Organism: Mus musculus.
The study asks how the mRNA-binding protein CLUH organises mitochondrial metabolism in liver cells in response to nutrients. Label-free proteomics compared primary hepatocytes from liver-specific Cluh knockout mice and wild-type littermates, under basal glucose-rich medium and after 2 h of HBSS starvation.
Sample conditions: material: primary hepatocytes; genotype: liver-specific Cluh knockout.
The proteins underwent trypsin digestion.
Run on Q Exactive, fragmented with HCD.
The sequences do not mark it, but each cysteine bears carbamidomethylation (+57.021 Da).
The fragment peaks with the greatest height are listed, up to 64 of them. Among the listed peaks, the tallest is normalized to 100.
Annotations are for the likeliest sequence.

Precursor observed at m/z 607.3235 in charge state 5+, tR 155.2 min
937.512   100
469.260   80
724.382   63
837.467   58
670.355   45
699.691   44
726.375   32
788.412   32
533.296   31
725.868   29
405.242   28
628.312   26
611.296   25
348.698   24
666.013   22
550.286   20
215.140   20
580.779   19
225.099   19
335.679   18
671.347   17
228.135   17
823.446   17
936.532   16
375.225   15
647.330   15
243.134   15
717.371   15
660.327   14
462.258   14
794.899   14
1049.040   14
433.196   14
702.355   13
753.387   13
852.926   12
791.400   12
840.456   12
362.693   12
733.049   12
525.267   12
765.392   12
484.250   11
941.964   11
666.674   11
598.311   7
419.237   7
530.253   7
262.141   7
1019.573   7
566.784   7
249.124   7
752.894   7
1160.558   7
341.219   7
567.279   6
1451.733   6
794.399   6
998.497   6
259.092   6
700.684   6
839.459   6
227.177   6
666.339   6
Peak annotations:
m/z 215.140: internal TL
m/z 225.099: internal SH
m/z 227.177: b(2)
m/z 249.124: internal FT
m/z 262.141: y(2)
m/z 335.679: y(6)++
m/z 362.693: b(6)++
m/z 375.225: y(3)
m/z 419.237: b(7)++
m/z 433.196: internal ASHH
m/z 462.258: y(4)
m/z 469.260: y(9)++
m/z 484.250: y(14)+++
m/z 533.296: y(5)
m/z 611.296: b(5)
m/z 628.312: y(18)+++
m/z 666.013: y(19)+++
m/z 670.355: y(6)
m/z 699.691: y(20)+++
m/z 724.382: b(6)
m/z 725.868: y(14)++
m/z 726.375: y(14)++ 13C
m/z 788.412: b(22)+++
m/z 794.399: y(15)++
m/z 837.467: b(7)
m/z 840.456: y(8)
m/z 936.532: b(8)
m/z 937.512: y(9)
m/z 941.964: y(18)++
m/z 998.497: y(19)++
m/z 1019.573: b(9)-H2O
m/z 1049.040: y(20)++
m/z 1451.733: y(27)-NH3++
Proposed peptide: LLSHCLLVTLASHHPAD(-18.01)FTPAVHASLDK (65%); or LLSHCLLVTLASHHPADFT(-18.01)PAVHASLDK (20%)
Same sequence; the site is what is uncertain.
Observed mass: 3031.581 Da